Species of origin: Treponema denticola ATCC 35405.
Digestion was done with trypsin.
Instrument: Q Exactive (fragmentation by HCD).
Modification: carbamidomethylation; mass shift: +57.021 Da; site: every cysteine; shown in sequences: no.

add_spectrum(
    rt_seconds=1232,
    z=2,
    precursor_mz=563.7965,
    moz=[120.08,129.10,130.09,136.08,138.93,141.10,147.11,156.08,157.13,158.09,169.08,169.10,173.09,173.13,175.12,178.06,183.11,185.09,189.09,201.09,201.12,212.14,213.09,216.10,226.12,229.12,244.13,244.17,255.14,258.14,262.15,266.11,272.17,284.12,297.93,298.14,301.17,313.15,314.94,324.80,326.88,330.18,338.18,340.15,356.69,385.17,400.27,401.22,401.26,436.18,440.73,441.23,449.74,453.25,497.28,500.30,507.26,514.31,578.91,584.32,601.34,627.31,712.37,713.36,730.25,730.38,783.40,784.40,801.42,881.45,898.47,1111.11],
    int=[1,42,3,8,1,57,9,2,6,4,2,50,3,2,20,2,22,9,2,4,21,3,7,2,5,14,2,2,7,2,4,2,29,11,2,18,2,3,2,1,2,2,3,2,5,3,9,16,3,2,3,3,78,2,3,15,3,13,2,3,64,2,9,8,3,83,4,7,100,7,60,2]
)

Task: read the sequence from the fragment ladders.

Precursor m/z 563.7965 at 2+ works out to 1125.578 Da neutral mass.

y ladder from the C-terminus, baseline water + proton = 19.018:
y1 175.12: +156.10 = R
y2 272.17: +97.05 = P
y3 400.27: +128.10 = K
y4 514.31: +114.04 = N
y5 601.34: +87.03 = S
y6 730.38: +129.04 = E
y7 801.42: +71.04 = A
y8 898.47: +97.05 = P
How far from the last y ion to MH+? 228.12 = tentatively D + L/I, or E + V, order unknown

What the steps support is <228.12>PAESNKPR; they leave the rest open.

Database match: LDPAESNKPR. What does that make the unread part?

LD weighs 228.111, for the gap of 228.12.
Whole peptide: calculated 1125.578 Da, measured 1125.578.

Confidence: 0.99
Fragment matches: 175.12 y1; 272.17 y2; 400.27 y3; 514.31 y4; 601.34 y5; 301.17 y5 2+; 730.38 y6; 801.42 y7; 401.22 y7 2+; 898.47 y8; 449.74 y8 2+; 507.26 y9 2+; 229.12 b2; 158.09 y1-NH3; 255.14 y2-NH3; 497.28 y4-NH3; 584.32 y5-NH3; 712.37 y6-H2O; 713.36 y6-NH3; 783.40 y7-H2O; 784.40 y7-NH3; 881.45 y8-NH3; 440.73 y8-H2O 2+; 441.23 y8-NH3 2+; 201.12 a2; 141.10 internal PA-CO; 169.10 internal PA; 173.09 internal AE-CO; 185.09 internal DP-CO; 201.09 internal AE; 213.09 internal DP; 284.12 internal DPA; 298.14 internal PAE; 385.17 internal PAES; 627.31 internal PAESNK